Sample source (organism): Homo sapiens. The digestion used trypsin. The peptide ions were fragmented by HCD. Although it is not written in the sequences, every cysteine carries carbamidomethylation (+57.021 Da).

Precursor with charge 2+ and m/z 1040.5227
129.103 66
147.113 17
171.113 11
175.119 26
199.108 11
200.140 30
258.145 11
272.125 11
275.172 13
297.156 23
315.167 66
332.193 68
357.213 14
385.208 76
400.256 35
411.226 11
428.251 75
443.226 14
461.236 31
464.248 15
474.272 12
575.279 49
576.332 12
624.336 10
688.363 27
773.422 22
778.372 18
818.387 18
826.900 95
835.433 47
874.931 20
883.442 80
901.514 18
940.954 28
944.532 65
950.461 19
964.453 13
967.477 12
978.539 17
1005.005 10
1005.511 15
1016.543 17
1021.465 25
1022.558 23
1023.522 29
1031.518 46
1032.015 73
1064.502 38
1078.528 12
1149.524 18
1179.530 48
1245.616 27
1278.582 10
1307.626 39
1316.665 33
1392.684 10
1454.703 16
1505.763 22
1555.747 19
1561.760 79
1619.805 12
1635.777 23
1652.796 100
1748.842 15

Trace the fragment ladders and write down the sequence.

Converting the precursor at m/z 1040.5227 (2+) to neutral mass gives 2079.031 Da.

y series, C-terminal residue first, counted from water plus a proton (19.018):
y1 147.113: +128.095 = K
y2 275.172: +128.059 = Q
y3 332.193: +57.021 = G
y4 461.236: +129.043 = E
y5 575.279: +114.043 = N
y6 688.363: +113.084 = L/I
y7 835.433: +147.070 = F
y8 950.461: +115.028 = D
y9 1064.502: +114.041 = N
y10 1179.530: +115.028 = D
y11 1307.626: +128.096 = K
y12 1454.703: +147.077 = F
y13 1555.747: +101.044 = T
y14 1652.796: +97.049 = P
Last y ion to whole peptide (MH+): 427.24 = a stretch that the mass alone does not identify

The b-ion series, read from the N-terminus, with a start of 1.007 (one proton):
b2 200.140: +199.133 = a gap (could be A + K, in either order)
b3 315.167: +115.027 = D
b4 428.251: +113.084 = L/I
b(n) 773.422: +345.171 = a stretch that the mass alone does not identify
b(n) 901.514: +128.092 = K
b(n) 1016.543: +115.029 = D
b(n) 1245.616: +229.073 = a gap (could be D + N, in either order)
b(n) 1392.684: +147.068 = F
b(n) 1505.763: +113.079 = L/I
b(n) 1619.805: +114.042 = N
b(n) 1748.842: +129.037 = E
(MH+ - H2O) less the final b ion: 313.19 = a stretch that the mass alone does not identify

Sequence with mass gaps: {199.133}DLPTFKDNDFLNEGQK. L = Leu or Ile.

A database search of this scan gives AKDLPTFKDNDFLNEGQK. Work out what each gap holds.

Gap 199.133 -> AK (199.132)
The whole peptide comes to 2079.027 Da, against 2079.031 measured.

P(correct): 99%
What each peak is:
ion	m/z
y1+	147.113
y2+	275.172
y3+	332.193
y4+	461.236
y5+	575.279
y6+	688.363
y7+	835.433
y8+	950.461
y9+	1064.502
y10+	1179.530
y11+	1307.626
y12+	1454.703
y13+	1555.747
y13++	778.372
y14+	1652.796
y14++	826.900
y15++	883.442
y16++	940.954
y17++	1005.005
b2+	200.140
b3+	315.167
b4+	428.251
b7+	773.422
b8+	901.514
b9+	1016.543
b11+	1245.616
b12+	1392.684
b13+	1505.763
b14+	1619.805
b15+	1748.842
b15++	874.931
b17++	967.477
y1-H2O+	129.103
y2-NH3+	258.145
y4-H2O+	443.226
y14-NH3+	1635.777
y14-NH3++	818.387
b3-H2O+	297.156
b4-NH3+	411.226
a4+	400.256
prec-H2O++	1031.518
prec-NH3++	1032.015
int(PT-CO)	171.113
int(PT)	199.108
int(KDL)	357.213
int(PTFK)	474.272
y17++ isotope	1005.511